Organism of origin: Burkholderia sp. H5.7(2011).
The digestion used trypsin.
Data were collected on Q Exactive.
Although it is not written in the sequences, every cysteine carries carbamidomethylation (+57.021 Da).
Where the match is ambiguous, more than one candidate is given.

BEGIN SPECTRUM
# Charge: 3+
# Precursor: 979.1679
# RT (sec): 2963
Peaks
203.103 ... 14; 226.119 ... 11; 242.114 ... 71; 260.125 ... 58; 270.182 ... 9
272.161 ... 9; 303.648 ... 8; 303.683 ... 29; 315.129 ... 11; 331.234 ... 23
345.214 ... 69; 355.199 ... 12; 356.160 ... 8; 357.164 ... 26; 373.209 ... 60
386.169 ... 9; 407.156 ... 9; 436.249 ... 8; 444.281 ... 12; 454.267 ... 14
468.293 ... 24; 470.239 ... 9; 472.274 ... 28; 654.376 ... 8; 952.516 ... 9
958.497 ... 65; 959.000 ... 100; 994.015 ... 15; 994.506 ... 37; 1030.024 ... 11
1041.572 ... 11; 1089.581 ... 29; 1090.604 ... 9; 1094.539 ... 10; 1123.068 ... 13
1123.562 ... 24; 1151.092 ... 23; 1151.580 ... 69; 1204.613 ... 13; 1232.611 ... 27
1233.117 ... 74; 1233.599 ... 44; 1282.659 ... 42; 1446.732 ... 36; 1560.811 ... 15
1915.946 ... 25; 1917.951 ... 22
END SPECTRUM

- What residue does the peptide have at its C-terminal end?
  Lysine, symbol K.

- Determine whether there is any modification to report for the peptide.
  The answer is no.

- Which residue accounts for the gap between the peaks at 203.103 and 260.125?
  That is a gap of 57.022, so it matches glycine (G) (residue mass 57.021).

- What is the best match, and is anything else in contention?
  TTGIVYGGEAAPQMIELDHNALWHALK (secure)

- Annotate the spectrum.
  203.10  b2
226.12  internal PQ
242.11  b3-H2O
260.13  b3
270.18  internal GIV
272.16  internal TGI
315.13  internal GGEA
331.23  y3
345.21  a4
355.20  b4-H2O
373.21  b4
407.16  internal YGGE
444.28  a5
454.27  b5-H2O
468.29  y4
472.27  b5
654.38  y5
958.50  y16 2+
959.00  y16 2+ iso1
994.02  y17 2+
1089.58  y9
1151.09  y21 2+
1204.61  y10
1232.61  y22 2+
1233.12  y22 2+ iso1
1446.73  y12

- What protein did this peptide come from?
  Large ribosomal subunit protein bL25 (rplY, A0AB74CY01, Burkholderia ubonensis), residues 25 to 51.

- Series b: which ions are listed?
  b2, b3, b4 and b5.